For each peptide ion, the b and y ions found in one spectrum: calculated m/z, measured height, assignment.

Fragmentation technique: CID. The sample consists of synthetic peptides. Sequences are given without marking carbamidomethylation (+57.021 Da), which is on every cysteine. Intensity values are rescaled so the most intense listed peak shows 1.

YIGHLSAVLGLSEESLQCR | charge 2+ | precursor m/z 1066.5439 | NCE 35
334.176|0.01 (b3)
335.150|0.02 (y2)
463.208|0.06 (y3)
471.235|0.07 (b4)
506.285|0.01 (b10^2)
561.266|0.02 (y9^2)
576.292|0.07 (y4)
584.319|0.18 (b5)
606.343|0.01 (b12^2)
646.319|0.02 (y11^2)
663.324|0.18 (y5)
671.351|0.06 (b6)
731.372|0.02 (y13^2)
735.385|0.04 (b14^2)
742.388|0.14 (b7)
778.901|0.02 (b15^2)
792.367|0.16 (y6)
831.430|0.01 (y15^2)
835.443|0.02 (b16^2)
841.457|0.39 (b8)
899.473|0.13 (b17^2)
899.959|0.13 (y16^2)
921.409|0.18 (y7)
928.470|0.19 (y17^2)
954.541|0.52 (b9)
979.488|0.03 (b18^2)
1008.441|0.54 (y8)
1011.562|0.20 (b10)
1121.526|0.19 (y9)
1124.646|0.40 (b11)
1178.547|1.00 (y10)
1211.678|0.09 (b12)
1291.631|0.77 (y11)
1340.721|0.08 (b13)
1390.699|0.34 (y12)
1461.737|0.24 (y13)
1469.763|0.13 (b14)
1548.769|0.54 (y14)
1556.796|0.03 (b15)
1661.853|0.17 (y15)
1669.880|0.07 (b16)
1797.938|0.04 (b17)
1798.912|0.01 (y16)
1855.933|0.01 (y17)
1957.969|0.05 (b18)
1969.017|0.01 (y18)

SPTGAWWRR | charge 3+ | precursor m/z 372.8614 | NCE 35
166.114|0.01 (y2^2)
175.119|0.02 (y1)
185.092|0.46 (b2)
259.153|0.01 (y3^2)
286.140|0.02 (b3)
331.220|0.01 (y2)
343.161|0.01 (b4)
352.193|0.05 (y4^2)
387.712|0.05 (y5^2)
414.198|0.01 (b5)
416.222|0.34 (y6^2)
466.746|1.00 (y7^2)
471.733|0.15 (b8^2)
515.273|0.30 (y8^2)
517.299|0.02 (y3)
600.278|0.01 (b6)
703.379|0.01 (y4)
786.357|0.01 (b7)

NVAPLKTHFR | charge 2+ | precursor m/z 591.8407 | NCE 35
175.119|0.13 (y1)
214.119|0.29 (b2)
285.156|0.09 (b3)
322.187|0.09 (y2)
344.698|0.05 (y5^2)
382.208|0.01 (b4)
401.240|0.09 (y6^2)
449.767|0.55 (y7^2)
459.246|0.09 (y3)
485.285|1.00 (y8^2)
495.293|0.07 (b5)
504.785|0.08 (b9^2)
534.819|0.12 (y9^2)
560.294|0.61 (y4)
623.388|0.04 (b6)
688.389|0.13 (y5)
724.435|0.10 (b7)
801.473|0.02 (y6)
861.494|0.03 (b8)
898.526|0.84 (y7)
969.563|0.25 (y8)
1008.562|0.09 (b9)

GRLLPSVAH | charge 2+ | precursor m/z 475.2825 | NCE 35
156.077|0.34 (y1)
214.130|0.02 (b2)
227.114|0.14 (y2)
255.637|0.01 (y5^2)
269.179|0.01 (b5^2)
312.179|0.01 (y6^2)
312.695|0.01 (b6^2)
326.182|0.02 (y3)
327.214|0.01 (b3)
362.229|0.03 (b7^2)
368.721|0.01 (y7^2)
397.748|0.03 (b8^2)
413.214|0.02 (y4)
440.298|0.13 (b4)
446.772|0.01 (y8^2)
510.267|0.11 (y5)
537.351|0.01 (b5)
623.351|0.01 (y6)
624.383|0.04 (b6)
723.451|0.25 (b7)
736.435|0.03 (y7)
794.488|1.00 (b8)
892.536|0.01 (y8)

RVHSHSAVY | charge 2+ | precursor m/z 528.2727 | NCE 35
182.081|0.10 (y1)
256.177|0.01 (b2)
281.150|0.06 (y2)
309.167|0.06 (b5^2)
332.158|0.01 (y6^2)
352.683|0.08 (b6^2)
388.202|0.81 (b7^2)
393.236|0.07 (b3)
437.736|1.00 (b8^2)
450.222|0.01 (y8^2)
480.268|0.04 (b4)
576.278|0.03 (y5)
617.327|0.11 (b5)
663.310|0.04 (y6)
704.359|0.04 (b6)
775.396|0.12 (b7)
800.369|0.01 (y7)
874.464|0.06 (b8)
899.437|0.01 (y8)

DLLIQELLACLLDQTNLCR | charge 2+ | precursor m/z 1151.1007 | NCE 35
335.150|0.09 (y2)
342.202|0.01 (b3)
448.234|0.09 (y3)
455.286|0.02 (b4)
562.277|0.33 (y4)
583.345|0.01 (b5)
663.324|0.33 (y5)
682.326|0.01 (y11^2)
712.388|0.04 (b6)
791.383|0.24 (y6)
795.411|0.01 (y13^2)
825.472|0.14 (b7)
859.932|0.01 (y14^2)
906.410|1.00 (y7)
923.961|0.05 (y15^2)
938.556|0.26 (b8)
980.503|0.02 (y16^2)
1009.593|0.40 (b9)
1019.494|0.32 (y8)
1093.587|0.01 (y18^2)
1132.578|0.24 (y9)
1169.623|0.17 (b10)
1282.708|0.32 (b11)
1292.609|0.64 (y10)
1363.646|0.47 (y11)
1395.792|0.48 (b12)
1476.730|0.20 (y12)
1510.819|0.12 (b13)
1589.814|0.06 (y13)
1638.877|0.14 (b14)
1718.856|0.03 (y14)
1739.925|0.18 (b15)
1846.915|0.02 (y15)
1853.968|0.03 (b16)
1967.052|0.22 (b17)

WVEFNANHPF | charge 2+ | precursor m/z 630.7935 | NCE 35
263.139|0.09 (y2)
286.155|0.27 (b2)
350.164|0.01 (y6^2)
400.198|0.06 (y3)
415.198|0.16 (b3)
488.220|0.02 (y8^2)
499.728|0.01 (b8^2)
514.241|0.15 (y4)
548.254|0.10 (b9^2)
562.266|0.07 (b4)
585.278|0.18 (y5)
676.309|0.05 (b5)
699.321|0.20 (y6)
747.346|0.05 (b6)
846.389|0.35 (y7)
861.389|0.02 (b7)
975.432|1.00 (y8)
998.448|0.09 (b8)
1074.500|0.05 (y9)
1095.501|0.01 (b9)

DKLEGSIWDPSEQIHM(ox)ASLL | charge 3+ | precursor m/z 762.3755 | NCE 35
244.129|0.01 (b2)
245.186|0.05 (y2)
272.142|0.01 (b5^2)
332.218|0.02 (y3)
344.178|0.01 (y6^2)
357.213|0.01 (b3)
372.200|0.01 (b7^2)
400.720|0.01 (y7^2)
403.255|0.01 (y4)
465.240|0.02 (b8^2)
486.256|0.05 (b4)
522.753|0.06 (b9^2)
529.271|0.02 (y9^2)
543.277|0.01 (b5)
550.291|0.03 (y5)
571.280|0.02 (b10^2)
614.796|0.04 (b11^2)
621.313|0.33 (y11^2)
630.309|0.04 (b6)
678.827|0.15 (y12^2)
679.317|0.15 (b12^2)
687.349|0.15 (y6)
743.346|0.15 (b13^2)
743.393|0.15 (b7)
799.888|0.07 (b14^2)
800.433|0.12 (y7)
828.409|0.04 (y14^2)
868.418|0.06 (b15^2)
871.925|0.02 (y15^2)
900.435|0.06 (y16^2)
928.492|0.05 (y8)
929.473|0.10 (b8)
941.936|0.04 (b16^2)
964.957|0.01 (y17^2)
977.454|0.48 (b17^2)
1020.970|1.00 (b18^2)
1021.499|1.00 (y18^2)
1044.500|0.20 (b9)
1057.535|0.02 (y9)
1085.546|0.01 (y19^2)
1141.552|0.01 (b10)
1144.567|0.01 (y10)
1228.584|0.01 (b11)
1241.620|0.03 (y11)
1356.646|0.01 (y12)
1357.627|0.01 (b12)
1485.686|0.01 (b13)
1542.726|0.01 (y13)
1598.770|0.01 (b14)

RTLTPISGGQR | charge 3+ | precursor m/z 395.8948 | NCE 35
152.092|0.01 (y2^2)
175.119|0.58 (y1)
186.124|0.02 (b3^2)
209.114|0.04 (y4^2)
236.648|0.02 (b4^2)
252.630|0.60 (y5^2)
258.156|0.02 (b2)
285.174|0.58 (b5^2)
303.178|0.88 (y2)
309.172|0.05 (y6^2)
341.716|0.50 (b6^2)
357.698|0.29 (y7^2)
360.199|0.34 (y3)
371.240|0.23 (b3)
385.232|0.94 (b7^2)
408.222|0.07 (y8^2)
417.220|0.48 (y4)
442.253|0.16 (b9^2)
464.764|0.08 (y9^2)
472.288|0.62 (b4)
504.252|1.00 (y5)
515.288|0.18 (y10^2)
569.341|0.06 (b5)
617.337|0.05 (y6)
682.425|0.26 (b6)
714.389|0.03 (y7)
769.457|0.01 (b7)
815.437|0.01 (y8)
826.478|0.01 (b8)
883.500|0.04 (b9)
1011.558|0.01 (b10)

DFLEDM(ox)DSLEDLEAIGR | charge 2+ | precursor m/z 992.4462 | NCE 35
345.224|0.12 (y3)
376.187|0.07 (b3)
416.262|0.31 (y4)
451.733|0.01 (y8^2)
505.229|0.15 (b4)
508.275|0.01 (y9^2)
545.304|0.36 (y5)
609.304|0.01 (y11^2)
620.256|0.07 (b5)
658.388|0.18 (y6)
740.335|0.01 (y13^2)
767.292|0.08 (b6)
773.415|0.48 (y7)
804.857|0.12 (y14^2)
861.399|0.37 (y15^2)
882.319|0.14 (b7)
902.458|0.40 (y8)
934.933|0.09 (y16^2)
969.351|0.14 (b8)
1015.542|0.17 (y9)
1082.435|0.18 (b9)
1102.574|0.22 (y10)
1211.477|0.25 (b10)
1217.601|0.18 (y11)
1326.504|0.08 (b11)
1364.636|0.25 (y12)
1439.588|0.29 (b12)
1479.663|0.47 (y13)
1568.631|0.42 (b13)
1608.706|0.24 (y14)
1639.668|0.30 (b14)
1721.790|0.01 (y15)
1752.752|1.00 (b15)
1809.774|0.04 (b16)
1868.858|0.01 (y16)

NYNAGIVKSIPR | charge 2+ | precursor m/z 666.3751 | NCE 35
272.172|0.29 (y2)
278.114|0.18 (b2)
350.229|0.01 (y6^2)
385.256|0.16 (y3)
392.156|0.21 (b3)
406.771|0.02 (y7^2)
435.282|0.07 (y8^2)
463.194|0.15 (b4)
470.801|0.13 (y9^2)
472.288|0.56 (y4)
474.251|0.03 (b9^2)
520.215|0.04 (b5)
527.822|0.71 (y10^2)
530.793|0.05 (b10^2)
600.383|0.67 (y5)
609.354|0.28 (y11^2)
633.299|0.37 (b6)
699.451|0.75 (y6)
732.367|0.12 (b7)
812.535|0.17 (y7)
860.462|0.06 (b8)
869.557|1.00 (y8)
940.594|0.45 (y9)
947.495|0.11 (b9)
1054.637|0.42 (y10)
1060.579|0.16 (b10)
1157.631|0.03 (b11)
1217.700|0.01 (y11)

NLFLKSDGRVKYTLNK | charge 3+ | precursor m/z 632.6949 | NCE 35
228.134|0.02 (b2)
261.156|0.02 (y2)
352.211|0.01 (b6^2)
374.240|0.01 (y3)
375.203|0.13 (b3)
433.261|0.01 (y7^2)
438.235|0.01 (b8^2)
475.287|0.02 (y4)
488.287|0.06 (b4)
511.311|0.01 (y8^2)
516.285|0.02 (b9^2)
539.822|1.00 (y9^2)
565.819|0.05 (b10^2)
597.336|0.03 (y10^2)
616.382|0.05 (b5)
638.351|0.01 (y5)
640.852|0.03 (y11^2)
703.414|0.02 (b6)
704.899|0.19 (y12^2)
711.399|0.04 (b12^2)
761.441|0.28 (y13^2)
761.922|0.28 (b13^2)
766.446|0.03 (y6)
818.441|0.39 (b7)
818.464|0.39 (b14^2)
834.975|0.50 (y14^2)
865.514|0.01 (y7)
875.462|0.15 (b8)
875.486|0.15 (b15^2)
891.517|0.04 (y15^2)
1021.615|0.01 (y8)
1031.563|0.01 (b9)
1078.637|0.01 (y9)
1130.632|0.01 (b10)
1408.791|0.01 (y12)
1522.838|0.01 (b13)